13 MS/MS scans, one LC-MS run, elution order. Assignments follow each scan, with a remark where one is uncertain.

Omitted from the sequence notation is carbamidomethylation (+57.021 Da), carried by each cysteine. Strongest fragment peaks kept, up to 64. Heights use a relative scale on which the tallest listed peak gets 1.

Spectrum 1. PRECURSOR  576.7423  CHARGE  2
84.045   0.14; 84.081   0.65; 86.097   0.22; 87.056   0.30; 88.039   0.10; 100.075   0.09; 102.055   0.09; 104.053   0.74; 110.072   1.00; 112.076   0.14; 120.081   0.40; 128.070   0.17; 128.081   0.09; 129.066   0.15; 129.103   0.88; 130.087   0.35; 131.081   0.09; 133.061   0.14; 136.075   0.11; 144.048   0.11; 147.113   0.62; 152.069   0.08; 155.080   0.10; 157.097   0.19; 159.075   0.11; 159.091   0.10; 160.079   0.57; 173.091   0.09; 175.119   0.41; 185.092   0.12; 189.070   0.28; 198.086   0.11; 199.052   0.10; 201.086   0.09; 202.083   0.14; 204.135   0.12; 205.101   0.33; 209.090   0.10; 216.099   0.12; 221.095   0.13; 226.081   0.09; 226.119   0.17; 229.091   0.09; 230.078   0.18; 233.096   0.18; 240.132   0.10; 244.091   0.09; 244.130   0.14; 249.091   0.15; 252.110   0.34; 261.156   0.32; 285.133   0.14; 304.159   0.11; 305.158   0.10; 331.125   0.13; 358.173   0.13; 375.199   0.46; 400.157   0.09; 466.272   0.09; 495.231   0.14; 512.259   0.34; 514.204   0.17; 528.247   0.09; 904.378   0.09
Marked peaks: 147.113 = y1 +K | 261.156 = y2 +N | 375.199 = y3 +N | 528.247 = y4 +H[Oxidation] | 249.091 = b2 +M[Oxidation]T | 129.103 = y1-18 | 130.087 = y1-17 | 244.130 = y2-17 | 358.173 = y3-17 | 185.092 = b2-64 | 221.095 = a2 | 331.125 = int. TND | 84.081 = imm. K-17 | 87.056 = imm. N | 88.039 = imm. D | 104.053 = imm. M | 110.072 = imm. H | 120.081 = imm. F
Possible sequences:
1. M[Oxidation]TNDFH[Oxidation]NNK (30%)
Observed mass: 1151.470 Da

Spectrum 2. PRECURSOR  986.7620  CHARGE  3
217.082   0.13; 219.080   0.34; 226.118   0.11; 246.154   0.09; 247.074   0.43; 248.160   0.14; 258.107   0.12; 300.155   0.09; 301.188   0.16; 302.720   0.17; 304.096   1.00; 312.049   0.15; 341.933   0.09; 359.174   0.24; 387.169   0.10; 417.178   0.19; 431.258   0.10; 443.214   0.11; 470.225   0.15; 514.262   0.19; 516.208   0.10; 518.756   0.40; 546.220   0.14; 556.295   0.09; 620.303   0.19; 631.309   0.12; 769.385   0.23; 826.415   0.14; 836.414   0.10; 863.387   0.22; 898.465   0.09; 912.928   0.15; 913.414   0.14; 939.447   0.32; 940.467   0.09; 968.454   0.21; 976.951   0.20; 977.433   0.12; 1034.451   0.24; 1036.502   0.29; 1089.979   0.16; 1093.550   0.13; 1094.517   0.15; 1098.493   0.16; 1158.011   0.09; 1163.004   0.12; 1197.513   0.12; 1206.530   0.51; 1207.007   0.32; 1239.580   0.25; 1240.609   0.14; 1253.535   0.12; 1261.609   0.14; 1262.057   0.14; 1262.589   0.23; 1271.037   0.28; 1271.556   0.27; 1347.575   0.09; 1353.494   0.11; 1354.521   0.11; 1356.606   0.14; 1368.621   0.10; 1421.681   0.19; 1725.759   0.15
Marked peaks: 248.160 = y2 +TK | 514.262 = y4 +HE | 898.465 = y7 +REV | 1239.580 = y10 +PED | 620.303 = y10^2 | 1368.621 = y11 +E | 1725.759 = y14 +NNE | 863.387 = y14^2 | 912.928 = y15^2 +V | 976.951 = y16^2 +Q | 1034.451 = y17^2 +D | 1098.493 = y18^2 +Q | 1163.004 = y19^2 +E | 1206.530 = y20^2 +S | 1271.037 = y21^2 +E | 247.074 = b2 +DM | 304.096 = b3 +G | 417.178 = b4 +L | 546.220 = b5 +E | 1089.979 = y18-17^2 | 1197.513 = y20-18^2 | 1262.057 = y21-18^2 | 1347.575 = y23-17^2 | 219.080 = a2 | 217.082 = int. ES | 258.107 = int. EQ | 300.155 = int. GLE
Possible sequences:
1. DMGLESEQDQVNNEEPEDREVHETK as its M+1 isotope (99%)
Observed mass: 2957.264 Da (M+1 peak)

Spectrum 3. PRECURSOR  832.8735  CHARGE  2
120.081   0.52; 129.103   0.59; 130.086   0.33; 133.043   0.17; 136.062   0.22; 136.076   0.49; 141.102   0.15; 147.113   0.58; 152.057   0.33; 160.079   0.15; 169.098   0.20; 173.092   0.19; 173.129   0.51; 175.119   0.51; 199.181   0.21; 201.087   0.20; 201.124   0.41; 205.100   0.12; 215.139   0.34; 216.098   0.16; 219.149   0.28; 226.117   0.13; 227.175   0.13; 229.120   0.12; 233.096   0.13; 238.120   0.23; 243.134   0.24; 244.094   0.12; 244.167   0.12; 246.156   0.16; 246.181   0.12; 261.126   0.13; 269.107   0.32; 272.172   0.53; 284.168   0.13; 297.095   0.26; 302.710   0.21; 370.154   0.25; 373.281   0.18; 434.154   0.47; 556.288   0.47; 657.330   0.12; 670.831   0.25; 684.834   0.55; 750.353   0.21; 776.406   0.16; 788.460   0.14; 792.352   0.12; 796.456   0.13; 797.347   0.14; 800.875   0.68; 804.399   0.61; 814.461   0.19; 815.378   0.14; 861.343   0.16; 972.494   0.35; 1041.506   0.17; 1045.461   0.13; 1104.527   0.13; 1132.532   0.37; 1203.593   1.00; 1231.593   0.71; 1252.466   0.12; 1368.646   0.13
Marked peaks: 297.095 = y2 +M[Oxidation]M | 434.154 = y3 +H | 861.343 = y7 | 556.288 = b5 | 657.330 = b6 +T | 804.399 = b7 +F | 972.494 = b9 +PA | 1132.532 = b10 +C | 1231.593 = b11 +V | 1368.646 = b12 +H | 684.834 = b12^2 | 233.096 = y2-64 | 370.154 = y3-64 | 797.347 = y7-64 | 1045.461 = y9-64 | 776.406 = a7 | 1104.527 = a10 | 1203.593 = a11 | 800.875 = precursor-64^2 | 120.081 = imm. F | 133.043 = imm. C(cam)
Possible sequences:
1. RANVDTFPACVHM[Oxidation]M (50%)
2. RANVDTFPACVHMM[Oxidation] (50%)
Localization is not certain.
Observed mass: 1663.732 Da

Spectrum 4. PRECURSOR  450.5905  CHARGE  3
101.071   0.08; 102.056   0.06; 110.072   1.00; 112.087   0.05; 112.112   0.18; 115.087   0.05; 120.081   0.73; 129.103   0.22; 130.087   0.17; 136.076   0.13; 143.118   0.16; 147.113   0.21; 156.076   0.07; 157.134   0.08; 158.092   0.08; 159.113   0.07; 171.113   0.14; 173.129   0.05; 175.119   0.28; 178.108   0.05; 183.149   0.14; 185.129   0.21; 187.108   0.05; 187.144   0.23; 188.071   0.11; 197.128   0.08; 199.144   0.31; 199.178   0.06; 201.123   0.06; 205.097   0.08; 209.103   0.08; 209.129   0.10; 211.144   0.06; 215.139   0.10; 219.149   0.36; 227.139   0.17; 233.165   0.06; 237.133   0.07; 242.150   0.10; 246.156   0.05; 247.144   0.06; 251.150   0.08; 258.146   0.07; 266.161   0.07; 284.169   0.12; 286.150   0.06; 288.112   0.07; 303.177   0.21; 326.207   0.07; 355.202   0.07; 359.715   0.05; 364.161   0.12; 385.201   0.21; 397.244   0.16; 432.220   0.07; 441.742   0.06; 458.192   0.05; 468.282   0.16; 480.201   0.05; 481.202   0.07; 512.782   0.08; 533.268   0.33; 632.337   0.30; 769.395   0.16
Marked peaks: 175.119 = y1 +R | 246.156 = y2 +A | 303.177 = y3 +G | 432.220 = y4 +E | 533.268 = y5 +T | 632.337 = y6 +V | 769.395 = y7 +H | 385.201 = y7^2 | 441.742 = y8^2 +L | 512.782 = y10^2 +AA | 227.139 = b2 +[Delta:H(2)C(2)]-IS | 326.207 = b3 +V | 397.244 = b4 +A | 468.282 = b5 +A | 359.715 = b7^2 +LH | 158.092 = y1-17 | 286.150 = y3-17 | 209.129 = b2-18 | 112.112 = a1 | 199.144 = a2 | 143.118 = int. VA-28 | 157.134 = int. AL-28 | 159.113 = int. SV-28 | 171.113 = int. VA | 173.129 = int. VT-28 | 185.129 = int. AL | 187.108 = int. SV | 201.123 = int. VT | 237.133 = int. HV | 242.150 = int. VAA | 251.150 = int. LH | 258.146 = int. SVA | 102.056 = imm. E | 110.072 = imm. H | 112.087 = imm. R-17
Possible sequences:
1. [Delta:H(2)C(2)]-ISVAALHVTEGAR (90%)
Precursor mass error: +2.5 ppm | Observed mass: 1348.750 Da

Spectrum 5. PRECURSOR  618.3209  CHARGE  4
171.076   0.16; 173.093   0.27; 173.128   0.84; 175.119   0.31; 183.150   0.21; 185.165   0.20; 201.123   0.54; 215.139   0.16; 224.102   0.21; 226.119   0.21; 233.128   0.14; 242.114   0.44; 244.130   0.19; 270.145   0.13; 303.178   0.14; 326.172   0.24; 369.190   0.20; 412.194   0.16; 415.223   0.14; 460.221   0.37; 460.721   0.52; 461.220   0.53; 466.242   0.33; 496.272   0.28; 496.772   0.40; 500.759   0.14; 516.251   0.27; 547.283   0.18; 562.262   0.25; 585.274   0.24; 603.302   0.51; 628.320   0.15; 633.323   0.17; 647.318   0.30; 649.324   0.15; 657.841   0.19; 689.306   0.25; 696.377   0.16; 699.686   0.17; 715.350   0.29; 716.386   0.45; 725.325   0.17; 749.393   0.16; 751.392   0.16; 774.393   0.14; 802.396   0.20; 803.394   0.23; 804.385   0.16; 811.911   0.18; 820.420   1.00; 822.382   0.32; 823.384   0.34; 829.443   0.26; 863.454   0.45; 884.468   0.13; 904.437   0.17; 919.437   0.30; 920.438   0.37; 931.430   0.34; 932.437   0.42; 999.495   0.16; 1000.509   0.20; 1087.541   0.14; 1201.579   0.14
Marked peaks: 175.119 = y1 +R | 303.178 = y3 +GA | 466.242 = y4 +Y | 603.302 = y5 +H | 716.386 = y6 +I | 863.454 = y7 +F | 1000.509 = y8 +H | 500.759 = y8^2 | 1087.541 = y9 +S | 1201.579 = y10 +N | 657.841 = y11^2 +L | 715.350 = y12^2 +D | 820.420 = y14^2 +PI | 547.283 = y14^3 | 884.468 = y15^2 +K | 628.320 = y16^3 +D | 999.495 = y17^2 +D | 699.686 = y18^3 +V | 173.093 = b2 +AT | 649.324 = y11-17^2 | 811.911 = y14-17^2 | 242.114 = b3-18 | 326.172 = int. PID
Possible sequences:
1. ATSLVDDKPIDLNSHFIHYGAR as its M+1 isotope (99%)
Observed mass: 2469.254 Da (M+1 peak)

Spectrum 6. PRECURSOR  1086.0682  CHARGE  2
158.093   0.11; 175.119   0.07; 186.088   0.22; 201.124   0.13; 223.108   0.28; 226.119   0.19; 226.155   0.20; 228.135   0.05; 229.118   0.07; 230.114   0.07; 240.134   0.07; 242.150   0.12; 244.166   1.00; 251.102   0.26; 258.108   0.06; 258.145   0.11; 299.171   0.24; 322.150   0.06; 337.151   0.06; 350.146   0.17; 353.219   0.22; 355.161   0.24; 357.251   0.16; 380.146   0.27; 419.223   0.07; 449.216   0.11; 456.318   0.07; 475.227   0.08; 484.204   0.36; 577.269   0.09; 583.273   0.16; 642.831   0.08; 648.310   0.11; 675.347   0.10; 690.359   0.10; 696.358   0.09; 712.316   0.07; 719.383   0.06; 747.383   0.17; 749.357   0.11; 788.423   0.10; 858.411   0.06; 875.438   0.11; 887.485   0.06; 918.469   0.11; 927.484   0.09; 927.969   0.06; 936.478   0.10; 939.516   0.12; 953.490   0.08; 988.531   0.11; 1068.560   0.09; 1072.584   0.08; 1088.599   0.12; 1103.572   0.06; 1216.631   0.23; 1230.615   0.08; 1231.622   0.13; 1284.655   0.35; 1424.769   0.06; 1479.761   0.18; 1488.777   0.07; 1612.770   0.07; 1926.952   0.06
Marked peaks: no assignments
Possible sequences: none found
Observed mass: 2170.122 Da

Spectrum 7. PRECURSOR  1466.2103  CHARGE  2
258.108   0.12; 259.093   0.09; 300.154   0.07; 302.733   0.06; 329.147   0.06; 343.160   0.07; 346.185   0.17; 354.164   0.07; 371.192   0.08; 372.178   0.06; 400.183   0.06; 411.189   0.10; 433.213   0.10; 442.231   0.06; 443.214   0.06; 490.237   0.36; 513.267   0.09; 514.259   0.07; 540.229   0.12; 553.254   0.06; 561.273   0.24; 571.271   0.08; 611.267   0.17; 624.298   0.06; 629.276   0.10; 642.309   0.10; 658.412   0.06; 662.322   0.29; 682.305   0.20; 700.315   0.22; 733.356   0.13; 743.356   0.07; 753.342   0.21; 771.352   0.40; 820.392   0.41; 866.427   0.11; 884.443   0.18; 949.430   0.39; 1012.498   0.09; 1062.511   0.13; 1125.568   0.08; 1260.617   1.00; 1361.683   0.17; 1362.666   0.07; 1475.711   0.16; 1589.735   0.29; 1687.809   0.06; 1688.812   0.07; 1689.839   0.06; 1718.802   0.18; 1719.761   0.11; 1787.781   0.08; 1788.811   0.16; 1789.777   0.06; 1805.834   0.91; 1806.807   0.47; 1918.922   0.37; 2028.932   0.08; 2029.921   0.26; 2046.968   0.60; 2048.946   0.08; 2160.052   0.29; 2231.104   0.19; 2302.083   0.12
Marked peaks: 346.185 = y4 | 433.213 = y5 +S | 490.237 = y6 +G | 561.273 = y7 +A | 662.322 = y8 +T | 733.356 = y9 +A | 820.392 = y10 +S | 949.430 = y11 +E | 1062.511 = y12 +I | 1260.617 = y14 +PT | 1361.683 = y15 +T | 1475.711 = y16 +N | 1589.735 = y17 +N | 1718.802 = y18 +E | 1805.834 = y19 +S | 1918.922 = y20 +I | 2046.968 = y21 +Q | 2160.052 = y22 +I | 2231.104 = y23 +A | 2302.083 = y24 +A | 259.093 = b2 +EE | 372.178 = b3 +L | 629.276 = b6 +GEA | 700.315 = b7 +A | 771.352 = b8 +A | 884.443 = b9 +I | 1012.498 = b10 +Q | 1125.568 = b11 +I | 1787.781 = y19-18 | 1788.811 = y19-17 | 2028.932 = y21-18 | 2029.921 = y21-17 | 354.164 = b3-18 | 411.189 = b4-18 | 540.229 = b5-18 | 611.267 = b6-18 | 682.305 = b7-18 | 753.342 = b8-18 | 866.427 = b9-18 | 743.356 = a8 | 258.108 = int. GEA | 300.154 = int. ELG | 329.147 = int. GEAA | 343.160 = int. EAAA | 371.192 = int. LGEA
Possible sequences:
1. EELGEAAAIQISENNTPTIESATAGSGGGR as its M+1 isotope (99%)
Observed mass: 2930.406 Da (M+1 peak)

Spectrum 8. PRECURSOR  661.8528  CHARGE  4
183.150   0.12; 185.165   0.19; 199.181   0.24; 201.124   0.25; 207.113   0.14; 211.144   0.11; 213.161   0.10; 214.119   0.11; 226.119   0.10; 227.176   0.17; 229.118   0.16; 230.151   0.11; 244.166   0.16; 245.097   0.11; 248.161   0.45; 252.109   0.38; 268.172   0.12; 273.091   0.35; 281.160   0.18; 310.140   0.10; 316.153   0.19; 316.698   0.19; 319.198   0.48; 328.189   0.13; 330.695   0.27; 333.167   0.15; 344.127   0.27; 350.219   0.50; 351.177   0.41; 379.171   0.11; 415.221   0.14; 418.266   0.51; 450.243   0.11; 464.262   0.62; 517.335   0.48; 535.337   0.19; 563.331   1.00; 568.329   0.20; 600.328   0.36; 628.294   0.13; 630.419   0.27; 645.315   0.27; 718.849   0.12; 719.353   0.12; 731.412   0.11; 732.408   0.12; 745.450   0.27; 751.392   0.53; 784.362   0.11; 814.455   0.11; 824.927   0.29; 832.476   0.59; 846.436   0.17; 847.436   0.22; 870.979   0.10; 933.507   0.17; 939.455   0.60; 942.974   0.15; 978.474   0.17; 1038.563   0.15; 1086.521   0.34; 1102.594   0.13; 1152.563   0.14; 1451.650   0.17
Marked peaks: 248.161 = y2 +TK | 319.198 = y3 +A | 418.266 = y4 +V | 517.335 = y5 +V | 630.419 = y6 +L | 745.450 = y7 +D | 832.476 = y8 +S | 942.974 = y17^2 | 213.161 = b2 +IV | 350.219 = b3 +H | 464.262 = b4 +N | 563.331 = b5 +V | 330.695 = b6^2 +P | 751.392 = b14^2 | 824.927 = b15^2 +F | 230.151 = y2-18 | 201.124 = y4-17^2 | 185.165 = a2 | 535.337 = a5 | 214.119 = int. NV | 229.118 = int. DL | 252.109 = int. HN | 316.153 = int. VDT | 328.189 = int. DLV | 351.177 = int. VHN | 415.221 = int. SDLV
Possible sequences:
1. IVHNVPVDTGRPTDFYSDLVVATK as its M+1 isotope (99%)
Observed mass: 2643.382 Da (M+1 peak)

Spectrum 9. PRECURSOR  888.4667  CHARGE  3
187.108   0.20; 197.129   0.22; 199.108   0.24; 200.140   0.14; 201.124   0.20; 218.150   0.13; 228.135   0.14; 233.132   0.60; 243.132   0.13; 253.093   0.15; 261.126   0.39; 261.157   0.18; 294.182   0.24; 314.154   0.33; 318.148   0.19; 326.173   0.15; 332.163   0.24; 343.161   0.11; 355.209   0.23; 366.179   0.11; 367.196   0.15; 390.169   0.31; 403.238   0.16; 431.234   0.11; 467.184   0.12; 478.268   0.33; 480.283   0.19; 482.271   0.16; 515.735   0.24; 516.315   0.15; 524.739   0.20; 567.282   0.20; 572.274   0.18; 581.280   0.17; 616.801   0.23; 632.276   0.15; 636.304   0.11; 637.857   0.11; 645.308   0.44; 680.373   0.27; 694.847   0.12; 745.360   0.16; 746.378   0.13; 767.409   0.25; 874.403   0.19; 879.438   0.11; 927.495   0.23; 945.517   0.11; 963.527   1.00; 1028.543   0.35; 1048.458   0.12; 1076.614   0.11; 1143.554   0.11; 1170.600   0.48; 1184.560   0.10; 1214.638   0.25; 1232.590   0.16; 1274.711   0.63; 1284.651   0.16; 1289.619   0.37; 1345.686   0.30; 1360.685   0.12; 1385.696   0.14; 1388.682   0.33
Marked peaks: 218.150 = y2 +AK | 355.209 = y3 +H | 680.373 = y6 +PLD | 767.409 = y7 +S | 963.527 = y9 +PV | 482.271 = y9^2 | 1076.614 = y10 +L | 1274.711 = y12 +PT | 637.857 = y12^2 | 632.276 = b5 | 745.360 = b6 +L | 874.403 = b7 +E | 1048.458 = b9 +SS | 524.739 = b9^2 | 581.280 = b10^2 +L | 1232.590 = b11 +A | 616.801 = b11^2 | 1289.619 = b12 +G | 645.308 = b12^2 | 1388.682 = b13 +V | 694.847 = b13^2 | 200.140 = y2-18 | 945.517 = y9-18 | 515.735 = b9-18^2 | 1143.554 = b10-18 | 572.274 = b10-18^2 | 636.304 = b12-18^2 | 201.124 = a2 | 1360.685 = a13 | 187.108 = int. VS | 197.129 = int. VP | 199.108 = int. PT | 228.135 = int. AGV | 243.132 = int. LE | 253.093 = int. DH | 326.173 = int. PLD | 366.179 = int. LDH
Possible sequences:
1. IDEHHLESSLAGVPTLPVSPLDHAK as its M+1 isotope (99%)
Observed mass: 2662.378 Da (M+1 peak)

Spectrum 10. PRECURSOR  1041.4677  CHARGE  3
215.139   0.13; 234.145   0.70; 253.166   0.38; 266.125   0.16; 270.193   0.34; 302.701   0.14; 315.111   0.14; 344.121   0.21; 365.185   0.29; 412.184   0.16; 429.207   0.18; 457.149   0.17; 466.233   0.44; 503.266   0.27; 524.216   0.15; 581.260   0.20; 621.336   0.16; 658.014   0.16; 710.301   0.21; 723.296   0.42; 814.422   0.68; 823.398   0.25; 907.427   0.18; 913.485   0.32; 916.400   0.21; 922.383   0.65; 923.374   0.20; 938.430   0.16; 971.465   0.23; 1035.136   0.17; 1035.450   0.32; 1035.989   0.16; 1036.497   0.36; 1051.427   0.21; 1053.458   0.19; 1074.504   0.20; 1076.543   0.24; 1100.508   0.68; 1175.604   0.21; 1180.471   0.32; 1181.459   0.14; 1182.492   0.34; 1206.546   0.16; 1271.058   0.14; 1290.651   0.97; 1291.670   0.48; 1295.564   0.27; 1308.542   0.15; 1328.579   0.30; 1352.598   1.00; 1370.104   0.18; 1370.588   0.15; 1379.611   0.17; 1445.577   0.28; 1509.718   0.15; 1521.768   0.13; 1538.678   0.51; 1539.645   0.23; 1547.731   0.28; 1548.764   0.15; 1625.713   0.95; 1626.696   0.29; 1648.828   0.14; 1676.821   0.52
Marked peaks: 234.145 = y2 +SK | 365.185 = y3 +M | 466.233 = y4 +T | 581.260 = y5 +D | 710.301 = y6 +E | 922.383 = y8 +PD | 1051.427 = y9 +E | 1180.471 = y10 +E | 1308.542 = y11 +Q | 1445.577 = y12 +H | 723.296 = y12^2 | 270.193 = b2 +IR | 814.422 = b7 | 913.485 = b8 +V | 1076.543 = b9 +Y | 1290.651 = b11 +VD | 1676.821 = b14 +WAE | 907.427 = b15^2 +H | 971.465 = b16^2 +Q | 1035.989 = b17^2 +E | 1100.508 = b18^2 +E | 1206.546 = b20^2 +PD | 1271.058 = b21^2 +E | 1328.579 = b22^2 +D | 253.166 = b2-17 | 1370.104 = b23-18^2 | 1370.588 = b23-17^2 | 1035.136 = precursor-18^3 | 1035.450 = precursor-17^3 | 266.125 = int. HQ | 1036.497 = b17^2+i
Possible sequences:
1. IRPFNADVYVDWAEHQEEPDEDTMSK as its M+1 isotope (99%)
Observed mass: 3121.381 Da (M+1 peak)

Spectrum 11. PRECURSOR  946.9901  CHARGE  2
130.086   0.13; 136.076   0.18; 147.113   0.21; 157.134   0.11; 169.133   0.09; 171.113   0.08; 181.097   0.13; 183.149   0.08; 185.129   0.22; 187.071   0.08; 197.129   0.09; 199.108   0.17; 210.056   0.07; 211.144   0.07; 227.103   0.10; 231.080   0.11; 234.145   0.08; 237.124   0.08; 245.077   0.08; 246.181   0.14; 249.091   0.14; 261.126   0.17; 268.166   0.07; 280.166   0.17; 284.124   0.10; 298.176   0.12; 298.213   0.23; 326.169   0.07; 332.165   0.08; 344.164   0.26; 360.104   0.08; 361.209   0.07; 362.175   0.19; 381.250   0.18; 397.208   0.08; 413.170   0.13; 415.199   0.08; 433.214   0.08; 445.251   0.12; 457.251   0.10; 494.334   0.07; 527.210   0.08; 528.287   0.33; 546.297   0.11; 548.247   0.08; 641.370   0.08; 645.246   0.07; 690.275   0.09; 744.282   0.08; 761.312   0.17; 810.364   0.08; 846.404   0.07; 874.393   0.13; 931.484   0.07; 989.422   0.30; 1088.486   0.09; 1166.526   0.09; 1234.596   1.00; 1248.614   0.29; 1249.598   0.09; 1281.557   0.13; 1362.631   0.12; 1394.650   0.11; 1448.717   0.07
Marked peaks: 147.113 = y1 +K | 246.181 = y2 +V | 361.209 = y3 +D | 1234.596 = y11 | 1448.717 = y13 +TI | 185.129 = b2 +AL | 298.213 = b3 +L | 445.251 = b4 +M[Oxidation] | 546.297 = b5 +T | 130.086 = y1-17 | 381.250 = b4-64 | 528.287 = b5-18 | 641.370 = b6-18 | 157.134 = a2 | 268.166 = int. IPG | 284.124 = int. PGE | 344.164 = int. LM[Oxidation]T-18 | 362.175 = int. LM[Oxidation]T | 397.208 = int. IPGE | 413.170 = int. PGEE | 527.210 = int. PGEEN | 690.275 = int. PGEENY | 136.076 = imm. Y
Possible sequences:
1. ALLM[Oxidation]TIPGEENYAIDVK (99%)
Precursor mass error: +2.9 ppm | Observed mass: 1891.966 Da

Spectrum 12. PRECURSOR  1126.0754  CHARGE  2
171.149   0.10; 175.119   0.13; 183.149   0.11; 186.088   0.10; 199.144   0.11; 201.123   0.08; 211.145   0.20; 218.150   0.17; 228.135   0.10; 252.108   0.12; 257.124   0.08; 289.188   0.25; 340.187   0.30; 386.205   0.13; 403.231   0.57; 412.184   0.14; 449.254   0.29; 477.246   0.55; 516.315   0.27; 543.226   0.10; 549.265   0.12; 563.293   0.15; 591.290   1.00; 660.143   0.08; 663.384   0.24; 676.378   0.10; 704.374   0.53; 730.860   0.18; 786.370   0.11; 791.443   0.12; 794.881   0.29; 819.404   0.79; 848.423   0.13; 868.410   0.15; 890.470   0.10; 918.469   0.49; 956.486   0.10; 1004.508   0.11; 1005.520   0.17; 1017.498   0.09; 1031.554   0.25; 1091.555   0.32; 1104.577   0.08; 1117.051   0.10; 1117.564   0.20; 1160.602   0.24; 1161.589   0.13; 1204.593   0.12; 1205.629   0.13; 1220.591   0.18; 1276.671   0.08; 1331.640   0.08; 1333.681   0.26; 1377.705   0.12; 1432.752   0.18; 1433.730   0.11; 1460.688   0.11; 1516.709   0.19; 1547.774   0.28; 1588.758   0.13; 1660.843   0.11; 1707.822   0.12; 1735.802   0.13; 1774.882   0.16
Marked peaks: 175.119 = y1 +R | 549.265 = y5 | 848.423 = y7 +WI | 1004.508 = y9 +GV | 199.144 = b2 +VV | 171.149 = a2 | 1005.520 = y9+i
Possible sequences:
1. VVTEDNGSATATVGVWIETGSR as its M+2 isotope (35%)
2. VVTEDN[Deamidated]GSATATVGVWIETGSR as its M+1 isotope (20%)
3. GLQRGAASFGSSTASAALELSNR (5%)
Observed mass: 2250.136 Da (M+2 peak)

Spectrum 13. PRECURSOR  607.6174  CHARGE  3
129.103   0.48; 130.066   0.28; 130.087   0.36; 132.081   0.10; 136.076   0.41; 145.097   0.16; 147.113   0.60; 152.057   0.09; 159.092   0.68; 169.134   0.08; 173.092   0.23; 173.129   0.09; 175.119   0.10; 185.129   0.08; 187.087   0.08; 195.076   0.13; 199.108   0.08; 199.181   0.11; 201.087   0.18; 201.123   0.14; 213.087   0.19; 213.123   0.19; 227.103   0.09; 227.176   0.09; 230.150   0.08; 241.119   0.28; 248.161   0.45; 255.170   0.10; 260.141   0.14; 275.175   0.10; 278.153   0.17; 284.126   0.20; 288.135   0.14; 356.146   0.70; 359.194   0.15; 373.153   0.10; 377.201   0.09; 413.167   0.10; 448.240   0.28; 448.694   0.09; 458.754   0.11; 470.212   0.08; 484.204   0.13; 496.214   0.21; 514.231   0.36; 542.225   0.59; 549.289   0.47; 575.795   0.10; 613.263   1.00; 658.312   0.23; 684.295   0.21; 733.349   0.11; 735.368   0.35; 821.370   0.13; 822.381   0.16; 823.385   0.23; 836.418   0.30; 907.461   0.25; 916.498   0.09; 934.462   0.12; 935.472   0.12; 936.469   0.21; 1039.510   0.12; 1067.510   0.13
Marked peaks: 147.113 = y1 +K | 248.161 = y2 +T | 377.201 = y3 +E | 448.240 = y4 +A | 549.289 = y5 +T | 735.368 = y6 +W | 836.418 = y7 +T | 907.461 = y8 +A | 733.349 = y13^2 | 241.119 = b2 +[Delta:H(2)C(2)]-VD | 356.146 = b3 +D | 542.225 = b4 +W | 613.263 = b5 +A | 684.295 = b6 +A | 129.103 = y1-18 | 130.087 = y1-17 | 230.150 = y2-18 | 359.194 = y3-18 | 213.123 = a2 | 514.231 = a4 | 145.097 = int. TA-28 | 173.092 = int. TA | 201.087 = int. AE | 260.141 = int. TW-28 | 288.135 = int. TW | 373.153 = int. DWA | 159.092 = imm. W
Possible sequences:
1. [Delta:H(2)C(2)]-VDDWAAETATWTAETK (90%)
Precursor mass error: +2.1 ppm | Observed mass: 1819.830 Da

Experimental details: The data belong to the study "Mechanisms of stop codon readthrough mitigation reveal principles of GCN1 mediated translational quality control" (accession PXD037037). Species in the dataset: Caenorhabditis elegans and Homo sapiens. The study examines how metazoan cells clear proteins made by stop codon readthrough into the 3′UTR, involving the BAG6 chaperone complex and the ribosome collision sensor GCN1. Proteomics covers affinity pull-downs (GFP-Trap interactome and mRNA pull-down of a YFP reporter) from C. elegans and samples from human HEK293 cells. Protein digestion was performed with trypsin. Spectra were acquired by HCD fragmentation; the instrument was Q Exactive HF.